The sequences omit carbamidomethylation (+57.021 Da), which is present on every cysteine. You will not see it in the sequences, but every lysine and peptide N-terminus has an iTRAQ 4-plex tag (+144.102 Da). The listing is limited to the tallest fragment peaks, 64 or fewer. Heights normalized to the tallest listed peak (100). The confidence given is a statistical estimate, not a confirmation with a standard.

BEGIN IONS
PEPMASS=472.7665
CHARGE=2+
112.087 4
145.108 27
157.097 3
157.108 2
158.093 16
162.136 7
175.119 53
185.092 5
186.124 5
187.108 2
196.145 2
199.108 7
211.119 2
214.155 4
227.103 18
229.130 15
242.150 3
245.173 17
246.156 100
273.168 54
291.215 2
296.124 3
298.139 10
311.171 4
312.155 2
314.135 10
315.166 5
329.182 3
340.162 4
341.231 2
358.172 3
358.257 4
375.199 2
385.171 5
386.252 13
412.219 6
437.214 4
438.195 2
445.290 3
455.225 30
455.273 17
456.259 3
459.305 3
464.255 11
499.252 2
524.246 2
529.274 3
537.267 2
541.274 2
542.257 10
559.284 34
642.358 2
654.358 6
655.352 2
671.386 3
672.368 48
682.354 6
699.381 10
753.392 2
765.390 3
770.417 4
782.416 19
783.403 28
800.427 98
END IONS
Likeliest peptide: QISPEAR 0.99
Chemical formula: C37[13C]3H69N12[15N]O13 | Monoisotopic mass: 943.5209 Da | Precursor mass error: -2.6 ppm | Intensity explained: 71% | Backbone bonds with an ion: 5 of 6 | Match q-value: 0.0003 | Protein match: ADP/ATP translocase 4 (Slc25a31, Q3V132) | Precursor neutral mass: 943.518 Da | Stretches of unproven order: S3-P4
Fragment assignments: 246.156 = y2, 273.168 = b1, 175.119 = y1, 672.368 = y6, 559.284 = y5, 455.225 = y4-NH3, 145.108 = cleaved tag, 227.103 = int PE, 245.173 = a1, 455.273 = b3-H2O, 158.093 = y1-NH3, 229.130 = y2-NH3, 386.252 = b2, 464.255 = parent-NH3++, 699.381 = b5, 298.139 = int PEA, 542.257 = y5-NH3, 314.135 = int SPE, 199.108 = int PE-CO, 682.354 = b5-NH3, 654.358 = y6-H2O, 185.092 = int SP, 385.171 = int SPEA, 112.087 = imm R-NH3, 770.417 = b6, 358.257 = a2, 671.386 = a5, 445.290 = a3, 296.124 = int SPE-H2O, 157.097 = int SP-CO, 456.259 = b3-NH3, 358.172 = y3-NH3, 541.274 = y5-H2O, 157.108 = y1-H2O, 753.392 = b6-NH3, 375.199 = y3

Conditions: Species of origin: Mus musculus. Proteins were subjected to digestion with trypsin. The peptides were measured on Q Exactive.